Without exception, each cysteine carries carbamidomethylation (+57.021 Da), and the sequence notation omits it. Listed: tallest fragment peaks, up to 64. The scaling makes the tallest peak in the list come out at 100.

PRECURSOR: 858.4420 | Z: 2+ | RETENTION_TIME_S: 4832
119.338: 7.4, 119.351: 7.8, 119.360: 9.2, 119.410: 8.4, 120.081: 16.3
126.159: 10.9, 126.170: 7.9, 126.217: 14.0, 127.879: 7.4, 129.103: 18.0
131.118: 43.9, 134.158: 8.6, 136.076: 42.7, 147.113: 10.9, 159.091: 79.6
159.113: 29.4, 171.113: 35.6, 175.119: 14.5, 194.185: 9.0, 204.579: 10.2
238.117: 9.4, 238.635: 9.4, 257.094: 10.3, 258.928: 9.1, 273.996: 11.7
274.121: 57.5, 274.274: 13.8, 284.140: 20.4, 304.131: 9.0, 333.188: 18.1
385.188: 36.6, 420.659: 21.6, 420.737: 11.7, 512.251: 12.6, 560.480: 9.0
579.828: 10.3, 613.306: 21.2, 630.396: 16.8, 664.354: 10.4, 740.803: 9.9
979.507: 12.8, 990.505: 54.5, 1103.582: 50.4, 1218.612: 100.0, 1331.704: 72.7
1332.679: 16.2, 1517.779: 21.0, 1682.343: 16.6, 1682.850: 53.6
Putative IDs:
- TPWLDLMNDALISAR (prob. 0.99)
Modifications: none
Formula: C76H122N20O23S
Intensity explained: 50%
Source protein: Glycylpeptide N-tetradecanoyltransferase (Nmt, O61613)
Protein positions: 405-419
Order not fixed by the main ion series: T1-P2, M7-D9, A10-I12, S13-A14
Identified fragments:
m/z 1218.61: y11
m/z 159.09: imm(W)
m/z 1331.70: y12
m/z 990.51: y9
m/z 1103.58: y10
m/z 385.19: b3
m/z 171.11: a2
m/z 613.31: b5
m/z 1517.78: y13
m/z 284.14: PW internal
m/z 333.19: y3
m/z 630.40: y6
m/z 175.12: y1
m/z 512.25: PWLD internal

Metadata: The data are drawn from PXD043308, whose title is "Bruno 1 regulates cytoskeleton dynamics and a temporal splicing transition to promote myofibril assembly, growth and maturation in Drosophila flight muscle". Material from Drosophila melanogaster was analysed. Recorded for this sample: material: flight muscle. Protease: trypsin. Fragmentation by HCD; spectra measured on Q Exactive HF.